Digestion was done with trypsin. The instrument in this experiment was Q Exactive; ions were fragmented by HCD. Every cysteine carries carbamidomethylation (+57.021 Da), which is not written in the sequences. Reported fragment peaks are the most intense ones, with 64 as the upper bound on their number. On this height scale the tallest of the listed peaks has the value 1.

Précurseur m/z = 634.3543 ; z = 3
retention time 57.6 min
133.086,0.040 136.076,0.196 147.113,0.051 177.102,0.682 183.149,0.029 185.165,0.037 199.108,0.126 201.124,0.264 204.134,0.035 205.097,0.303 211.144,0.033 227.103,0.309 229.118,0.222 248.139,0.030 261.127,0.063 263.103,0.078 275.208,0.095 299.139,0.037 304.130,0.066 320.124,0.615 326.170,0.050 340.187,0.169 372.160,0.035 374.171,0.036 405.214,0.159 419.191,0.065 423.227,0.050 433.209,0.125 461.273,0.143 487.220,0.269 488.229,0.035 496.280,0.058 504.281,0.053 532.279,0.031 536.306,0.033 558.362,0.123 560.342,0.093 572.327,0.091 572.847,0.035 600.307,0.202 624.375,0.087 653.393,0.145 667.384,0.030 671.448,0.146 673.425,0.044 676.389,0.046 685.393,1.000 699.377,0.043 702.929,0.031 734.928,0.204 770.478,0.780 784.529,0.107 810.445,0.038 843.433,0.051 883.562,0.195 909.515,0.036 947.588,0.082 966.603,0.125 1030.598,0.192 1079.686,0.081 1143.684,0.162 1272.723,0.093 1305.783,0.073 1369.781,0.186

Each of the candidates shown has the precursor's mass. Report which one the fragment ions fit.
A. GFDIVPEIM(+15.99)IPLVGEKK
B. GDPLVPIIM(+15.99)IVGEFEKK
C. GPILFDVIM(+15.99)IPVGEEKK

GFDIVPEIM(+15.99)IPLVGEKK (A).

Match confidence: 99%
Assignments:
y1: 147.113
a2: 177.102
int(IP-CO): 183.149
int(PE-CO): 199.108
int(DI-CO): 201.124
b2: 205.097
int(IP): 211.144
int(PE): 227.103
int(DI): 229.118
int(IM(+15.99)): 261.127
int(FD): 263.103
y2: 275.208
b3: 320.124
int(VPE): 326.170
int(PEI): 340.187
a4: 405.214
b4: 433.209
y4: 461.273
int(PEIM(+15.99)): 487.220
int(PLVGE): 496.280
a5: 504.281
b5: 532.279
y5: 560.342
int(PEIM(+15.99)I): 600.307
int(PLVGEK): 624.375
y12-CH4SO++: 653.393
y6: 673.425
y12-H2O++: 676.389
y12++: 685.393
y13-CH4SO++: 702.929
y13++: 734.928
y7: 770.478
y8: 883.562
y9-CH4SO: 966.603
y9: 1030.598
y10-CH4SO: 1079.686
y10: 1143.684
y11: 1272.723
y12-CH4SO: 1305.783
y12: 1369.781
Likely also present: ASYYLIGALLGK, 2+, precursor 634.87. Ions: y2 204.134, y6 558.362, y7 671.448, y8 784.529, y9 947.588